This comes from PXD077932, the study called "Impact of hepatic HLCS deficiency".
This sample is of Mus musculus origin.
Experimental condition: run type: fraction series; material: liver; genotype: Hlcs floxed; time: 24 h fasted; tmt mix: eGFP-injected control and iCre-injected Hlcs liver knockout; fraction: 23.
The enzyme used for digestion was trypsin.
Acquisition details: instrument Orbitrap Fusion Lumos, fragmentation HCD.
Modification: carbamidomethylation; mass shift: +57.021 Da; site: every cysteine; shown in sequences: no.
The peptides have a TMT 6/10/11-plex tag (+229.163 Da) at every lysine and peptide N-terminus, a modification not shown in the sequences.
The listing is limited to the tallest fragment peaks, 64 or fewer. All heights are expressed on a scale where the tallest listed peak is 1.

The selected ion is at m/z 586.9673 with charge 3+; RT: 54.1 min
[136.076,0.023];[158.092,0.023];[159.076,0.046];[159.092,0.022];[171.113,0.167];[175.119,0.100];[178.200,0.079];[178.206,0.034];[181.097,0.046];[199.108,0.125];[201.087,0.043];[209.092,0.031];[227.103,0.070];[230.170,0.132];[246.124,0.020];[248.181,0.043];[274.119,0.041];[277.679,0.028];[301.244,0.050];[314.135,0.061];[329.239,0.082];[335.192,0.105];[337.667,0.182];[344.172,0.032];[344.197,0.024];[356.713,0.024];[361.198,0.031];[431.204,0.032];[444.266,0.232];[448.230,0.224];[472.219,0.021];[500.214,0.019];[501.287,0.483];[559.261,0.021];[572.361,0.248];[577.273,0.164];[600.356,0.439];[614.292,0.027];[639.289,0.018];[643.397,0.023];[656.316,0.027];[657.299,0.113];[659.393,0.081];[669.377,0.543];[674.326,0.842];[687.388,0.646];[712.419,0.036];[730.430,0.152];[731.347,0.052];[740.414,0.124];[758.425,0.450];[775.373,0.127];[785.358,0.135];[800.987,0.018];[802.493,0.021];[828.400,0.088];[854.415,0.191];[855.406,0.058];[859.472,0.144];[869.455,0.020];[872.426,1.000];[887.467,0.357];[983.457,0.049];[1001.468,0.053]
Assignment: VDGVSAEPTPESWR
Conf.: almost certain, 99%
Theoretical neutral mass: 1757.8787 Da
Intensity explained: 91%
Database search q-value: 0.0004
Species: Mus musculus
Stretches of unproven order: none
Identified fragments: 872.426 y7; 674.326 y5; 687.388 b5; 669.377 b5-H2O; 501.287 b3; 758.425 b6; 600.356 b4; 887.467 b7; 572.361 a4; 444.266 b2; 448.230 y3; 854.415 y7-H2O; 337.667 y5²⁺; 171.113 PT-CO internal; 577.273 y4; 730.430 a6; 859.472 a7; 230.170 cleaved tag; 775.373 y6; 199.108 PT internal; 740.414 b6-H2O; 657.299 y5-NH3; 175.119 y1; 329.239 b1; 659.393 a5; 227.103 EP internal; 314.135 PES internal; 855.406 y7-NH3; 1001.468 y8; 301.244 a1; 983.457 y8-H2O; 181.097 PT-H2O internal; 159.076 SA internal; 201.087 AE internal; 274.119 SW internal; 344.172 y2-NH3; 431.204 y3-NH3; 361.198 y2; 209.092 EP-H2O internal; 656.316 y5-H2O; 158.092 y1-NH3; 159.092 imm(W); 559.261 y4-H2O; 246.124 SW-CO internal; 869.455 b7-H2O; 500.214 PESW internal